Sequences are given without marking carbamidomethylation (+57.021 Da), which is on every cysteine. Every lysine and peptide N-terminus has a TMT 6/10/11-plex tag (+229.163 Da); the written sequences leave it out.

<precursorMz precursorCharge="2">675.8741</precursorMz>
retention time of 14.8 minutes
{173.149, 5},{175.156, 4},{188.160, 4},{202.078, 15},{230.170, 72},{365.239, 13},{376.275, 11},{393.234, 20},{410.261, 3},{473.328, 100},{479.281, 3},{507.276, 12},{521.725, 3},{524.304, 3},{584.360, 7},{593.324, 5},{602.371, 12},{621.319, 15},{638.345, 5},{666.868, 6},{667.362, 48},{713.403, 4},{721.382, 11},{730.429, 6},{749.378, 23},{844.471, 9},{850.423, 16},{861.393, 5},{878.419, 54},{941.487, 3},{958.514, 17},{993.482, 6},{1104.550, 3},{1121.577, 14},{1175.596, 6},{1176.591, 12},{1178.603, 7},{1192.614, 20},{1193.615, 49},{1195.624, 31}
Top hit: YNNQEPK
Est. probability: 99%
Formula: C54[13C]8H97N13[15N]2O18 | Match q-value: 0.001 | Measured neutral mass: 1349.734 Da | Order not shown by the fragments: none
Identified fragments: y2 (473.33) | whole tag (230.17) | b5 (878.42) | p-NH3++ (667.36) | b4 (749.38) | b1 (393.23) | y6 (958.51) | a5 (850.42) | b3 (621.32) | a1 (365.24) | y3 (602.37) | b2 (507.28) | a4 (721.38) | y1 (376.28) | y5 (844.47) | y3-H2O (584.36) | y4 (730.43) | p-H2O++ (666.87) | a3 (593.32) | b5-NH3 (861.39) | y4-NH3 (713.40) | y6-NH3 (941.49) | a2 (479.28)

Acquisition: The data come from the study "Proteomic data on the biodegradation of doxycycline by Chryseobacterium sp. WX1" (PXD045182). Organism: Chryseobacterium sp. P567. Cells lysed in 8 M urea/1% SDS with sonication, BCA quantified, reduced, alkylated, digested; peptides TMT-labelled, pooled, fractionated by high-pH C18 UPLC; fractions analysed on Orbitrap Exploris 480. The sample: strain: WX1; material: cells; time: 24 h; medium: doxycycline degradation medium. The digestion used trypsin. Note that the data were acquired on Orbitrap Exploris 480 with HCD fragmentation.